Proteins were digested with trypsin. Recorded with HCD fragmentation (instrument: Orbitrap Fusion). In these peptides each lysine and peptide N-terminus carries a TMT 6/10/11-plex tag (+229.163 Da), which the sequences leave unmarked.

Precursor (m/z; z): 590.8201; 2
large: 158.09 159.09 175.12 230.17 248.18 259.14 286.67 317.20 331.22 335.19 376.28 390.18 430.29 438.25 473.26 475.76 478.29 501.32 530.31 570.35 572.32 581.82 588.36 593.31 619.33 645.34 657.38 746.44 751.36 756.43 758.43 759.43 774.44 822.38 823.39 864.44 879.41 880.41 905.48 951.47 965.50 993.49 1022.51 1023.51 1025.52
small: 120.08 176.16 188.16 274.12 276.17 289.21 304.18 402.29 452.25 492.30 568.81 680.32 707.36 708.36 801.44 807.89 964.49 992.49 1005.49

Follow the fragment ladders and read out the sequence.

Charge 2+ and m/z 590.8201 put the neutral mass of the precursor at 1179.626 Da.

The y ions, taken from the C-terminus, build up from water plus a proton (19.018):
y1 175.12: +156.10 = R
y2 276.17: +101.05 = T
y? 680.32: +404.15 = an unresolved gap
y? 751.36: +71.04 = A
y? 864.44: +113.08 = L/I
From the final y ion to the whole peptide (MH+): 316.19 = S with the terminal +229.16

From the N-terminus, the b series, with one proton (1.007) as its origin:
b1 317.20: +316.19 = S with the terminal +229.16
b2 430.29: +113.09 = L/I
b3 501.32: +71.03 = A
b4 588.36: +87.04 = S
b5 774.44: +186.08 = W
b6 905.48: +131.04 = M
MH+ less water exceeds the last b ion by 257.14, corresponding to perhaps R + T (order unknown)

This spectrum was matched to SLASWMTR, which has a computed mass of 1179.627 Da. The masses do not tell L from I, so that choice is not read from the ladders.

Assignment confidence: confident, 99%
Peak labels: 230.17 tag ion, 588.36 b4+, 175.12 y1+, 774.44 b5+, 501.32 b3+, 159.09 imm. W, 317.20 b1+, 259.14 y2-NH3+, 746.44 a5+, 905.48 b6+, 751.36 y6+, 864.44 y7+, 430.29 b2+, 581.82 precursor-H2O++, 756.43 b5-H2O+, 570.35 b4-H2O+, 390.18 y3-NH3+, 158.09 y1-NH3+, 680.32 y5+, 289.21 a1+, 402.29 a2+, 276.17 y2+